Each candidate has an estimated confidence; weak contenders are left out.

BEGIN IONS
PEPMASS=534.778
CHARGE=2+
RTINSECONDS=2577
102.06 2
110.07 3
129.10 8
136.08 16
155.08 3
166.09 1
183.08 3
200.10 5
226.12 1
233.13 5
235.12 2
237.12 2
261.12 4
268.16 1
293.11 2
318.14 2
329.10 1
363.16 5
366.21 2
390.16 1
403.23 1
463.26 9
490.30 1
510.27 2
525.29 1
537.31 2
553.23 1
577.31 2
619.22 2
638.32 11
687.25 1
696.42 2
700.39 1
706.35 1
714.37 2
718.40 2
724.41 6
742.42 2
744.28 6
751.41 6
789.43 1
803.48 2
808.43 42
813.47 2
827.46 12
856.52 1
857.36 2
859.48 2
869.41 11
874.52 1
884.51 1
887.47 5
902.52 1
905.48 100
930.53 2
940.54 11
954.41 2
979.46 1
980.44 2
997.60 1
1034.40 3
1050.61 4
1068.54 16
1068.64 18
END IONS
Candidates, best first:
* YPGIQRTAY	near certain
Mods: none; Bond coverage: 6 of 8; Protein match: E3 ubiquitin-protein ligase DTX3L (DTX3L, Q8TDB6); Precursor neutral mass: 1067.541 Da
Fragment annotation:
ion	m/z
y8+	905.48
y7+	808.43
prec+	1068.54
immonium Y	136.08
y5+	638.32
y6+	751.41
a2+	233.13
b8+	887.47
b2+	261.12
int PG	155.08
y4+	510.27
b3+	318.14
a8+	859.48
int PGI	268.16

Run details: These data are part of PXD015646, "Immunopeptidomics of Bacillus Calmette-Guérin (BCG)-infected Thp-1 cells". Experimental condition: organism: Homo sapiens infected with Mycobacterium bovis BCG; strain: THP-1; material: macrophage-like cells (PMA-differentiated); treatment: infection with BCG-GFP; extract: HLA class I-bound peptides (W6/32 immunoprecipitation); fraction: pooled odd HPLC fractions. Measurement was carried out with no protease digestion. The spectra were recorded on Orbitrap Fusion Lumos.